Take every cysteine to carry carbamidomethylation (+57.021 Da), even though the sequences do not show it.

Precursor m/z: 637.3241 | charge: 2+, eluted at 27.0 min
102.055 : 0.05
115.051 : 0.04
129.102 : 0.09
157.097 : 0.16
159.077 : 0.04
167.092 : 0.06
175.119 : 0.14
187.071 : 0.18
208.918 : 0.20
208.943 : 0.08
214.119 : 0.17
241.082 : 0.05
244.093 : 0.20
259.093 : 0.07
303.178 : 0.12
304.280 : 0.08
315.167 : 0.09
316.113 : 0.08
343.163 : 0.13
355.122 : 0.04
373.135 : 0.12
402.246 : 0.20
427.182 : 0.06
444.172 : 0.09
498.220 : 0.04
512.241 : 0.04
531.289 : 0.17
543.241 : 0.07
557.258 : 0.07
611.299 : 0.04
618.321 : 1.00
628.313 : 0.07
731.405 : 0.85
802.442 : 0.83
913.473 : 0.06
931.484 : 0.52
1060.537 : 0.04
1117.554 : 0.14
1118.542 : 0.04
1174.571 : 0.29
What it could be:
  VGGEEALSEVQR	0.99
Chemical formula: C52H88N16O21 | Monoisotopic mass: 1272.6310 Da | Share of listed intensity explained: 87% | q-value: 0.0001 | Taxon: Toxoplasma gondii | Order not fixed by the main ion series: none
Marked peaks:
102.055 : 0.05 = E immonium
115.051 : 0.04 = GG internal
129.102 : 0.09 = a2
157.097 : 0.16 = b2
159.077 : 0.04 = GE-28 internal
167.092 : 0.06 = none
175.119 : 0.14 = y1
187.071 : 0.18 = GE internal
208.918 : 0.20 = none
208.943 : 0.08 = none
214.119 : 0.17 = b3
241.082 : 0.05 = EE-18 internal
244.093 : 0.20 = GGE internal
259.093 : 0.07 = EE internal
303.178 : 0.12 = y2
304.280 : 0.08 = none
315.167 : 0.09 = a4
316.113 : 0.08 = GEE internal
343.163 : 0.13 = b4
355.122 : 0.04 = none
373.135 : 0.12 = GGEE internal
402.246 : 0.20 = y3
427.182 : 0.06 = none
444.172 : 0.09 = none
498.220 : 0.04 = none
512.241 : 0.04 = none
531.289 : 0.17 = y4
543.241 : 0.07 = b6
557.258 : 0.07 = none
611.299 : 0.04 = none
618.321 : 1.00 = y5
628.313 : 0.07 = p-18^2
731.405 : 0.85 = y6
802.442 : 0.83 = y7
913.473 : 0.06 = y8-18
931.484 : 0.52 = y8
1060.537 : 0.04 = y9
1117.554 : 0.14 = y10
1118.542 : 0.04 = none
1174.571 : 0.29 = y11

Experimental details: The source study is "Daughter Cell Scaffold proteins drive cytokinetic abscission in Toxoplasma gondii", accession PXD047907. organism=Toxoplasma gondii GT1. Conditions of this sample: material: tachyzoites. Proteolytic enzyme: trypsin. Note that the instrument was Q Exactive.